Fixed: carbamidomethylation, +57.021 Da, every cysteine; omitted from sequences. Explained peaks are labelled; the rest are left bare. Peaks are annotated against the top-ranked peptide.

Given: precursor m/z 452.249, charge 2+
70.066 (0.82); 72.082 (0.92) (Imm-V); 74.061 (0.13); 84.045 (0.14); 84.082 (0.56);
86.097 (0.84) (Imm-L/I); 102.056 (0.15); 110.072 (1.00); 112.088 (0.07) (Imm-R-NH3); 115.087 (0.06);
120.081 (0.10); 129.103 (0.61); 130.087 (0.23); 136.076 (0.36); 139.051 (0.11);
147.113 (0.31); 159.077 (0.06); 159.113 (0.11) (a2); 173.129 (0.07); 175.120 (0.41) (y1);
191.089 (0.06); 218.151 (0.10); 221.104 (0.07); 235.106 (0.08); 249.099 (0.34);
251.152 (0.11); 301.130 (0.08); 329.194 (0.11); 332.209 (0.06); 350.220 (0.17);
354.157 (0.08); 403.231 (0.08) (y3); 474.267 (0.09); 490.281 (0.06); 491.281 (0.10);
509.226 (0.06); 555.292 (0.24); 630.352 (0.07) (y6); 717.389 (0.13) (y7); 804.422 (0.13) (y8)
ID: VSSGAVLDR
Match confidence: high, 99%
Other contenders: none
Modified residues: none
Elemental formula: C37H66N12O14
Bond coverage: 5 of 8
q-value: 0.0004
From protein: Proline iminopeptidase (pip, A0ABY3Z9L5)
Observed mass: 902.483 Da
Order taken from the database: G4-V6, L7-D8

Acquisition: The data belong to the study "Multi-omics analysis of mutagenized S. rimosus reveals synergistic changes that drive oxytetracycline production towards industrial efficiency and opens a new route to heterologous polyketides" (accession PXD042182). The sample originates from Streptomyces rimosus subsp. rimosus. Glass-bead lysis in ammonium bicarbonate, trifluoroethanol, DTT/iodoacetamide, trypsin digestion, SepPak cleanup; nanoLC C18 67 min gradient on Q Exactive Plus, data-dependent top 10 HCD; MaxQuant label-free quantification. Digestion enzyme: trypsin. Multiply charged fragments may be listed at their singly charged m/z, since the data were charge-deconvoluted.